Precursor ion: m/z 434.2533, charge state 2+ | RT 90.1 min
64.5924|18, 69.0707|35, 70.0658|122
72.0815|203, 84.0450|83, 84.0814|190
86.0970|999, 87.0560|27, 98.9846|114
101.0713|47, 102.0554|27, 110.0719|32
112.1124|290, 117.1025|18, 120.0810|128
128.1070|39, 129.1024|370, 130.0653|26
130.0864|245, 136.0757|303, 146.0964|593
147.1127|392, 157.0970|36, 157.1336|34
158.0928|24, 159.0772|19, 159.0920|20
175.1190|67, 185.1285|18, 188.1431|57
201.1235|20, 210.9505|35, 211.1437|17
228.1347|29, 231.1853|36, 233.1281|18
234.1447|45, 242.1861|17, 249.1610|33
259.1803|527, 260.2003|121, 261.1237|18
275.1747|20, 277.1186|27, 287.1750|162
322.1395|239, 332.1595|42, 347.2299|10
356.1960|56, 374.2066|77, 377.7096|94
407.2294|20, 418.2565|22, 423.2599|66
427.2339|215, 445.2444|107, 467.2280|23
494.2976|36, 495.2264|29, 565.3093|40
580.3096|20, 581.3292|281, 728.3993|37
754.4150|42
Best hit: (+26)-IFSAYIK (highly likely)
Theoretical neutral mass: 866.4902 Da | Intensity explained: 68% | Bonds covered: 6 of 6 | Protein: Actin-related protein 2/3 complex subunit 1B (ARPC1B, O15143) | Residues: 168-174 | Measured neutral mass: 866.492 Da
Peaks accounted for: 86.0970 = imm. L/I | 259.1803 = a2 | 147.1127 = y1 | 129.1024 = y1-H2O | 136.0757 = imm. Y | 112.1124 = a1 | 581.3292 = y5 | 130.0864 = y1-NH3 | 322.1395 = internal SAY | 427.2339 = b4-H2O | 84.0814 = imm. K-NH3 | 287.1750 = b2 | 120.0810 = imm. F | 260.2003 = y2 | 445.2444 = b4 | 374.2066 = b3 | 423.2599 = y3 | 356.1960 = b3-H2O | 728.3993 = y6 | 494.2976 = y4 | 159.0772 = internal SA | 242.1861 = y2-H2O

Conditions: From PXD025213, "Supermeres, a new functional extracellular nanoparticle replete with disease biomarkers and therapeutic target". The sample material stems from Homo sapiens. Extracellular nanoparticles (small extracellular vesicles, non-vesicular fractions, exomeres and supermeres) were isolated from DiFi colorectal cancer cells by sequential ultracentrifugation and iodixanol gradients. Their proteomes were compared by LC-MS/MS to define the protein content of supermeres. Digested with trypsin. Recorded with HCD fragmentation (instrument: Q Exactive Plus).